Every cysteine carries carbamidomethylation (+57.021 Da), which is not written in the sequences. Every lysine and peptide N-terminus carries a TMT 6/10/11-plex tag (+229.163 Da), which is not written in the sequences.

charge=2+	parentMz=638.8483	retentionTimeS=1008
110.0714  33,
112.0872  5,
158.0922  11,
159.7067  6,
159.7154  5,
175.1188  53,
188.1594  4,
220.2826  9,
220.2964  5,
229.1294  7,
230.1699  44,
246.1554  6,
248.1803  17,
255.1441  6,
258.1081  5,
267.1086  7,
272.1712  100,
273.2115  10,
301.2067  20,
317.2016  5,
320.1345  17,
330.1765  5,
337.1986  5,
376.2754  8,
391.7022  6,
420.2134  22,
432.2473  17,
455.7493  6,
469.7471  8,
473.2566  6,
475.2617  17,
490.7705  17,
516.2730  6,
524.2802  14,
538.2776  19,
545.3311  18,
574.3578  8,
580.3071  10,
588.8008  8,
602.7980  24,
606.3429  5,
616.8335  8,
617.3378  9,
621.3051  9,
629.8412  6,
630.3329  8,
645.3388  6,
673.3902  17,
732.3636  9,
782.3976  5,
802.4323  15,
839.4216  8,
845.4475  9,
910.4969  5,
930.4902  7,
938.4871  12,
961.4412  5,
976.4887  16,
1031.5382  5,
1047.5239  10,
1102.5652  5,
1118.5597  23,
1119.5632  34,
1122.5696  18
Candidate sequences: {"AMIQEQTAR": "99%"}
Formula: C50[13C]4H94N15[15N]O17S | Share of listed intensity explained: 36% | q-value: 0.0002 | Neutral mass: 1275.682 Da
Ions assigned: 112.0872 -> R-NH3 immonium; 158.0922 -> y1-NH3; 175.1188 -> y1; 229.1294 -> y2-NH3; 230.1699 -> tag ion; 246.1554 -> y2; 273.2115 -> a1; 301.2067 -> b1; 330.1765 -> y3-NH3; 432.2473 -> b2; 475.2617 -> y4; 545.3311 -> b3; 629.8412 -> p-H2O²⁺; 630.3329 -> p-NH3²⁺; 673.3902 -> b4; 732.3636 -> y6; 802.4323 -> b5; 845.4475 -> y7; 930.4902 -> b6; 976.4887 -> y8; 1031.5382 -> b7; 1102.5652 -> b8

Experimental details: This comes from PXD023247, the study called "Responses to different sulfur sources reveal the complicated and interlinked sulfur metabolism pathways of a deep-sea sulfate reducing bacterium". The sample derives from Oceanidesulfovibrio marinus. Digestion of the proteins employed trypsin. Mass spectrometer: Q Exactive Plus. Fragmentation method: HCD.